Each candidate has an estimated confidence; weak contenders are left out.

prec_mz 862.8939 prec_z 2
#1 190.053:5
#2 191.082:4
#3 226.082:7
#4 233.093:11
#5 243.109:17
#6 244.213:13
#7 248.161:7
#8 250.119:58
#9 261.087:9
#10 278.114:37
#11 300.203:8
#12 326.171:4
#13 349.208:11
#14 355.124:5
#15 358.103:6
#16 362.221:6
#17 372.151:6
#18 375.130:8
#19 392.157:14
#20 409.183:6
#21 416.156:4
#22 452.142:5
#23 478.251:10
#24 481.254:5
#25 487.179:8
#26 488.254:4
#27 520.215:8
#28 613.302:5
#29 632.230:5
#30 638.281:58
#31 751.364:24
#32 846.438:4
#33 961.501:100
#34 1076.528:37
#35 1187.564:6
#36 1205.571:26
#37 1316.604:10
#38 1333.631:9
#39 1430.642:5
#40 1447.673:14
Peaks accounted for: 243.109 NQ internal; 248.161 y2+; 250.119 a2+; 261.087 b2-NH3+; 278.114 b2+; 326.171 DPL internal; 349.208 y3+; 372.151 NQE internal; 375.130 b3-NH3+; 392.157 b3+; 478.251 y4+; 481.254 y8++; 487.179 NQED internal; 520.215 b4+; 613.302 PLIC[Carbamidomethyl]E internal; 632.230 b5-NH3+; 638.281 y5+; 751.364 y6+; 846.438 y7-H2O+; 961.501 y8+; 1076.528 y9+; 1187.564 y10-H2O+; 1205.571 y10+; 1316.604 y11-NH3+; 1333.631 y11+; 1430.642 y12-NH3+; 1447.673 y12+
Candidates, best first:
1. NYNQEDPLIC[Carbamidomethyl]ETTK (confidence 99%)
Cleavages seen: 10 of 13; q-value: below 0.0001; Order taken from the database: N1-Y2, P7-L8, T13-K14

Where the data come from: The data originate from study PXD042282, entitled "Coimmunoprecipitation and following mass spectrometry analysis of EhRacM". The biological material was derived from Entamoeba histolytica HM-1:IMSS. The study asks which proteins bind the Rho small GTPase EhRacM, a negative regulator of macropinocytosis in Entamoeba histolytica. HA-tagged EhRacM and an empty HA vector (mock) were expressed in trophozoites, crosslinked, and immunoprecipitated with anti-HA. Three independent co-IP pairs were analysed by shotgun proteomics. Conditions of this sample: strain: HM-1:IMSS; material: trophozoites; genotype: empty vector (pEhEx-HA mock); treatment: DSP crosslinking; medium: BIS medium; extract: anti-HA co-immunoprecipitation eluate. The peptides result from digestion with trypsin. Spectrometer: Orbitrap Fusion Lumos.